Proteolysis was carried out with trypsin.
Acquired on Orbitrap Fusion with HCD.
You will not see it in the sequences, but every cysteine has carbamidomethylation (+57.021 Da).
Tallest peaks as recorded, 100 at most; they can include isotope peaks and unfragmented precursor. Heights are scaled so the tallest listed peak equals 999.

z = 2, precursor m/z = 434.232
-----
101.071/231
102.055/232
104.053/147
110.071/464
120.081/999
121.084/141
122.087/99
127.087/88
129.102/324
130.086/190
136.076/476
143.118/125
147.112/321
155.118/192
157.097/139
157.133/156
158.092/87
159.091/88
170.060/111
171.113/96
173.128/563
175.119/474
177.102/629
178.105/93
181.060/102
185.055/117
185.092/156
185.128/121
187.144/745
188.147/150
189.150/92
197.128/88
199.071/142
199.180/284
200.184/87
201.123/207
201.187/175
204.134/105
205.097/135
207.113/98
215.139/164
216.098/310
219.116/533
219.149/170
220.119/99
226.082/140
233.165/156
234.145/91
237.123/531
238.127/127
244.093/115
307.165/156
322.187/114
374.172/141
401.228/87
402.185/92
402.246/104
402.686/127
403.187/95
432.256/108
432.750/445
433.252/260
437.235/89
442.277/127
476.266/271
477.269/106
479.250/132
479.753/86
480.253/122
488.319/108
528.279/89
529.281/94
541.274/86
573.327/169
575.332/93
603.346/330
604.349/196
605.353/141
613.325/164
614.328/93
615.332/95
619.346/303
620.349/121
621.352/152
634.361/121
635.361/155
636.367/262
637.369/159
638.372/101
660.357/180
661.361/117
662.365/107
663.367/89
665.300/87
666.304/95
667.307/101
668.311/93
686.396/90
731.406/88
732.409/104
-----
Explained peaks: y1 +R (175.119), y4 +SII (488.319), y5 +D (603.346), y1-NH3 (158.092), a2 (237.123), immonium Y (136.076), a2 isotope (238.127), y5 isotope (604.349), y5 2nd isotope (605.353)
What it could be:
1) TYDSIIR [90%]
Chemical formula: C38H62N10O13 | Calculated monoisotopic mass: 866.4498 Da | Cleavages seen: 3 of 6 | Precursor neutral mass: 866.449 Da | Order not fixed by the main ion series: T1-Y2, S4-I6